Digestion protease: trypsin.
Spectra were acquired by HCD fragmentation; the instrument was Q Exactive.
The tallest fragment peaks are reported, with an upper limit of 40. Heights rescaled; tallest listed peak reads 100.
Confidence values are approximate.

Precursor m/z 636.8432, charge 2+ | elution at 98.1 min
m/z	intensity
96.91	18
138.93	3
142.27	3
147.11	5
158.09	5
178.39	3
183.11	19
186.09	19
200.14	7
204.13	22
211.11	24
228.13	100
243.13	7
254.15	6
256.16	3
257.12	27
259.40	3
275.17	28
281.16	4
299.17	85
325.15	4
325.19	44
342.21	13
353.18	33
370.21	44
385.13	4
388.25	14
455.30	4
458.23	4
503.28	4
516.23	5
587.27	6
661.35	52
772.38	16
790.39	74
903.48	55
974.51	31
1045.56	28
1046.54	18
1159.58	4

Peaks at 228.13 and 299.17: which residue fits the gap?
Observed difference: 71.04. Matching residue: alanine (A). Residue mass: 71.04.

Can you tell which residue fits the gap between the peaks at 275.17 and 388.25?
A difference of 113.08 is observed; it matches leucine or isoleucine (L/I), residue mass 113.08.

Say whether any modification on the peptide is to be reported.
No, nothing to report.

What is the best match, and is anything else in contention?
LNAAIEGTDLAGK, probability 99%

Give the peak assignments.
147.11: y1 | 204.13: y2 | 275.17: y3 | 388.25: y4 | 503.28: y5 | 661.35: y7 | 790.39: y8 | 903.48: y9 | 974.51: y10 | 1045.56: y11 | 228.13: b2 | 299.17: b3 | 370.21: b4 | 772.38: y8-H2O | 211.11: b2-NH3 | 281.16: b3-H2O | 353.18: b4-NH3 | 200.14: a2 | 342.21: a4 | 158.09: int NA-CO | 186.09: int NA | 243.13: int IE | 256.16: int AAI | 257.12: int NAA

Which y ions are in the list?
y1, y2, y3, y4, y5, y7, y8, y9, y10 and y11.